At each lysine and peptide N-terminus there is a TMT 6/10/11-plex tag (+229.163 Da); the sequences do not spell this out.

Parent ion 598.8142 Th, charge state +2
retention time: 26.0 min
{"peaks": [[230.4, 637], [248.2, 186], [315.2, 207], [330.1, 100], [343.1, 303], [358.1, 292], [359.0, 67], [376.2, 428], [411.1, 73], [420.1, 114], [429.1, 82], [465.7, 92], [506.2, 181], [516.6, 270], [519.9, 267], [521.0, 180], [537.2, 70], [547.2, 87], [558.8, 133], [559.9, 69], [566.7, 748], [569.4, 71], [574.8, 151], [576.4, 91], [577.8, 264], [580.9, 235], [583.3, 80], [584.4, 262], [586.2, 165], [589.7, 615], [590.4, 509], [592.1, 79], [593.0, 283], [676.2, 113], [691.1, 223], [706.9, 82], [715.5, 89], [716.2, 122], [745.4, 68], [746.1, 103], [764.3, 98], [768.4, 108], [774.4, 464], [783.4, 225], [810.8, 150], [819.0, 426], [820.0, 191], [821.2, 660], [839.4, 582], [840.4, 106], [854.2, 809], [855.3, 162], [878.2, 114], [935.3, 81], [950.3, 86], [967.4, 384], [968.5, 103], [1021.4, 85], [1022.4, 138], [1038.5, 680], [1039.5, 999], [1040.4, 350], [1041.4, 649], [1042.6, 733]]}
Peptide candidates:
1) IYSGGGGGGSR (0.99)
Mods: only the fixed ones
Formula: C47[13C]4H82N15[15N]O17
Monoisotopic mass: 1195.6148 Da
Precursor mass error: -0.8 ppm
Bond coverage: 9 of 10
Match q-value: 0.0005
Species: Homo sapiens
Measured neutral mass: 1195.614 Da
Order not shown by the fragments: none
Matched peaks: 315.2: a1, 343.1: b1, 358.1: y4-H2O, 376.2: y4, 506.2: b2, 547.2: y7, 586.2: y8-H2O, 589.7: prec-H2O++, 593.0: b3, 691.1: y9, 764.3: b6, 821.2: b7, 854.2: y10, 855.3: y10 isotope, 878.2: b8, 935.3: b9, 1022.4: b10

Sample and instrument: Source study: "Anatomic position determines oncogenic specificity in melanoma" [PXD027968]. The sample derives from Homo sapiens. Conditions of this sample: strain: WM3918; material: melanoma cells; genotype: CRKL overexpression; extract: anti-V5 immunoprecipitation; multiplexed groups: V5-tagged CRKL bait (6 replicates) and untagged CRKL control (5 replicates). The peptides come from proteins digested with trypsin. Mass spectrometer Orbitrap Fusion Lumos, fragmentation CID. Fragment tolerance: 0.5 m/z.